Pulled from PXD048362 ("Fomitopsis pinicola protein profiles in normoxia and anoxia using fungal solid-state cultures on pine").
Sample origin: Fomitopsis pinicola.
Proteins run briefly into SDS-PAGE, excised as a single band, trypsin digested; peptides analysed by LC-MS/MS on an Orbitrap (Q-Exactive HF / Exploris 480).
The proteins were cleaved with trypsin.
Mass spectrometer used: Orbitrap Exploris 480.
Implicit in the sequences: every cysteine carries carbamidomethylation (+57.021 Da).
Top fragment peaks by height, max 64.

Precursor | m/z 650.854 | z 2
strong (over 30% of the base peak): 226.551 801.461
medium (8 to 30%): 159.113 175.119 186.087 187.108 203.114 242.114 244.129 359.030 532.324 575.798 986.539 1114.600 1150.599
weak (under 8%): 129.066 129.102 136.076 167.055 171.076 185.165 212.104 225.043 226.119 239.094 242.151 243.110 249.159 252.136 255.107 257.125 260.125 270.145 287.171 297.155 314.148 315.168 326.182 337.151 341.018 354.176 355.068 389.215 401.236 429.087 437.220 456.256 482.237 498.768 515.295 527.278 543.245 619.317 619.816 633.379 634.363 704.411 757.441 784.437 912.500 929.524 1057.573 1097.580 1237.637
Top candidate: SVGAGQPATPFLR, probability 0.99
Formula: C58H93N17O17 | Intensity explained: 63% | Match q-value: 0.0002 | Protein: Uncharacterized protein (FOMPIDRAFT_46921, S8E824) | Observed mass: 1299.693 Da | Order taken from the database: S1-V2, P10-L12
Assigned peaks: 175.12 [y1] | 532.32 [y4] | 633.38 [y5] | 704.41 [y6] | 801.46 [y7] | 401.24 [y7²⁺] | 929.52 [y8] | 986.54 [y9] | 1057.57 [y10] | 1114.60 [y11] | 187.11 [b2] | 244.13 [b3] | 315.17 [b4] | 515.30 [y4-NH3] | 784.44 [y7-NH3] | 912.50 [y8-NH3] | 456.26 [y8-H2O²⁺] | 1097.58 [y11-NH3] | 226.12 [b3-H2O] | 297.16 [b4-H2O] | 354.18 [b5-H2O] | 482.24 [b6-H2O] | 159.11 [a2] | 287.17 [a4] | 129.07 [GA internal] | 186.09 [GQ internal] | 252.14 [PAT-H2O internal] | 257.13 [AGQ internal] | 270.15 [PAT internal] | 314.15 [GAGQ internal]